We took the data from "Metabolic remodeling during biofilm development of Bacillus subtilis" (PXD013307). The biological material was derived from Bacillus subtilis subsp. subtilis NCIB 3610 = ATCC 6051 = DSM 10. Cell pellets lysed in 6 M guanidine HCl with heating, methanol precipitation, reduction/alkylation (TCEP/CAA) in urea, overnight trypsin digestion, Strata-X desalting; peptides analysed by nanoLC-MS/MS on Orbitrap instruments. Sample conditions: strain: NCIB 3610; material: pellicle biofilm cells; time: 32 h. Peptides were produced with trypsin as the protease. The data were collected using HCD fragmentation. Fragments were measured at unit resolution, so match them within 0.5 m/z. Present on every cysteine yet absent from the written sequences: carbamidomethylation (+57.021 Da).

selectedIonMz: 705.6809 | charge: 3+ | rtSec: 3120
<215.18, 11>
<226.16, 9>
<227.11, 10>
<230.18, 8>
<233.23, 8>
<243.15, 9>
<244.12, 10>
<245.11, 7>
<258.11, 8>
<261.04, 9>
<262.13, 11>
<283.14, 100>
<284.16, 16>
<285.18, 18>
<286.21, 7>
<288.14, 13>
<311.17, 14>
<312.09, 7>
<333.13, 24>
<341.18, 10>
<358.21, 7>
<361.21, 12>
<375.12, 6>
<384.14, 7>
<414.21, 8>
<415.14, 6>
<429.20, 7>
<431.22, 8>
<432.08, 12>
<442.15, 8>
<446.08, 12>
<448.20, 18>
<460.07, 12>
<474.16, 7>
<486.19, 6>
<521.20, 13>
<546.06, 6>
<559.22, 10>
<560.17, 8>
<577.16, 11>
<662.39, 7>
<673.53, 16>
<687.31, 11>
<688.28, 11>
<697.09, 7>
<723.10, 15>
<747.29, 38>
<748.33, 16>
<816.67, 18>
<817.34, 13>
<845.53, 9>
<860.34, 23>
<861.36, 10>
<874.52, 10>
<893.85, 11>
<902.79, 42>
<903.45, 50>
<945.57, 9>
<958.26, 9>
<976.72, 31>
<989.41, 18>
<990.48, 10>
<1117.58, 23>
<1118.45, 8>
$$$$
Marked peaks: 262.13 = y2; 448.20 = y3; 577.16 = y4; 747.29 = y6; 860.34 = y7; 989.41 = y8; 1117.58 = y9; 673.53 = y11²⁺; 723.10 = y12²⁺; 817.34 = y14²⁺; 874.52 = y15²⁺; 903.45 = y16²⁺; 976.72 = y17²⁺; 311.17 = b2; 442.15 = b8²⁺; 283.14 = a2; 559.22 = y9²⁺ or y4-H2O; 748.33 = y6 M+1; 861.36 = y7 M+1; 990.48 = y8 M+1; 1118.45 = y9 M+1
Sequences that fit:
1) YFGDGMVIDKEIGLEWSR (prob. 0.99)
Chemical formula: C96H143N23O29S | Calculated mass: 2114.0143 Da | Precursor mass error: +3.1 ppm | Explained intensity: 50% | Bond coverage: 14 of 17 | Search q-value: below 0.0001 | Source protein: Oligopeptidase PepF (pepF, O31605) | Location: 562-579 | Organism: Bacillus subtilis | Residues the ladder does not order: G5-M6, G13-L14, S17-R18